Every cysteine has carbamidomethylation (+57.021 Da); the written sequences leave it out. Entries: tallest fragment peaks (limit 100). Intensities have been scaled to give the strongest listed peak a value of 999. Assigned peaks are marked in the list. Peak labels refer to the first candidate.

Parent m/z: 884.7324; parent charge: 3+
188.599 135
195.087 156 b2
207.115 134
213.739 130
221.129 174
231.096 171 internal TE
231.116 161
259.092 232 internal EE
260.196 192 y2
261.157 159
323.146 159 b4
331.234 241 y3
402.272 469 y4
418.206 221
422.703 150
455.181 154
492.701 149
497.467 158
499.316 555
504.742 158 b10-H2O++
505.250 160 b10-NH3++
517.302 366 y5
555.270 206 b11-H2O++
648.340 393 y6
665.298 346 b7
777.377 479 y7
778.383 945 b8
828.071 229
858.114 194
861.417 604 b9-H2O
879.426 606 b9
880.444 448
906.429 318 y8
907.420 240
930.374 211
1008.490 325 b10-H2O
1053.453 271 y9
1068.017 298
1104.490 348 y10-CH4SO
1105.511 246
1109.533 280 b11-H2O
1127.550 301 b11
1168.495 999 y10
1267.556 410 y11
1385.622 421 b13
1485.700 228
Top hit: GHGALNDLTFTEEVDM(+15.99)EEMDAALK, probability 99%
Error: +0.9 ppm
Cleavages seen: 16 of 23
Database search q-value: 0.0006
Protein: Inter-alpha-trypsin inhibitor heavy chain H3 (Itih3, Q61704)
Species: Mus musculus
Neutral mass: 2651.175 Da
Stretches of unproven order: G1-H2, G3-A4, L5-D7, F10-T11, L23-K24

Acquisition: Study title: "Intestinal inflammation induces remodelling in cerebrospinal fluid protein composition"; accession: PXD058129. The origin of the sample is Mus musculus. CSF (20 µL) enriched with PreOmics ENRICH-iST kit, trypsin digestion, desalting; EASY-nLC 1000 C18 column, 100 min gradient, Q Exactive data-dependent acquisition, label-free. Sample conditions: material: cerebrospinal fluid; extract: ENRICH-iST bead enrichment. Proteolysis: trypsin. Tandem mass spectra were obtained on Q Exactive.